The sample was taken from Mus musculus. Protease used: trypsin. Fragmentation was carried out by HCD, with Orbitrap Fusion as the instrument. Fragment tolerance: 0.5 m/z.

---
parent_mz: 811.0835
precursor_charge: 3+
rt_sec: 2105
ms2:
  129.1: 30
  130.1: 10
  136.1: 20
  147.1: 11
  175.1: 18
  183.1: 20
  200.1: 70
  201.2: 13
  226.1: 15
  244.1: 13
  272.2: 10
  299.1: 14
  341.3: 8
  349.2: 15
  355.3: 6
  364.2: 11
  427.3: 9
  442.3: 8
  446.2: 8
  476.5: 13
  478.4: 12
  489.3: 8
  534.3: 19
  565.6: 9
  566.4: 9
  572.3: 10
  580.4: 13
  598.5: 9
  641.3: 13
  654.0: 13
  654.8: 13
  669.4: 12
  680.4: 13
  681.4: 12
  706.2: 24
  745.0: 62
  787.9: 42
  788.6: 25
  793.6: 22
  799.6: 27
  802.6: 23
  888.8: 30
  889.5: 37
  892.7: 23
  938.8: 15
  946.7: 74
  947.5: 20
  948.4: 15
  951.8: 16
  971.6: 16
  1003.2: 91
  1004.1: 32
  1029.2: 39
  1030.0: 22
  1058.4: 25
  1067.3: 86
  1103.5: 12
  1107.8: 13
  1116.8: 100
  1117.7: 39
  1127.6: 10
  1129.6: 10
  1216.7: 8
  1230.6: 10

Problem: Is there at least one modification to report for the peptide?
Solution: No, none.

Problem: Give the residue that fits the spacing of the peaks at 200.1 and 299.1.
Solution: For a gap of 99.0, the match is valine (V), with residue mass 99.1.

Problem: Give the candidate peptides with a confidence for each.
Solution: AQVQLDSDHLEEDIHRLKER
Est. probability: 99%

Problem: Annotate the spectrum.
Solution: 175.1 (y1) | 183.1 (b2-NH3) | 200.1 (b2) | 299.1 (b3) | 427.3 (b4) | 442.3 (y10(3+)) | 476.5 (y7(2+)) | 598.5 (y9(2+)) | 654.0 (y10-H2O(2+)) | 745.0 (y18(3+)) | 787.9 (y12(2+)) | 888.8 (y14(2+)) | 946.7 (y15(2+)) | 951.8 (y7) | 1003.2 (y16(2+)) | 1067.3 (y17(2+)) | 1107.8 (y18-H2O(2+) or b10) | 1116.8 (y18(2+))

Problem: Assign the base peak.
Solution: m/z: 1116.8 | Ion: y18(2+) | Description: the last 18 residues (VQLDSDHLEEDIHRLKER), charge 2+

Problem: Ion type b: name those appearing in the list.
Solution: b2, b3 and b4.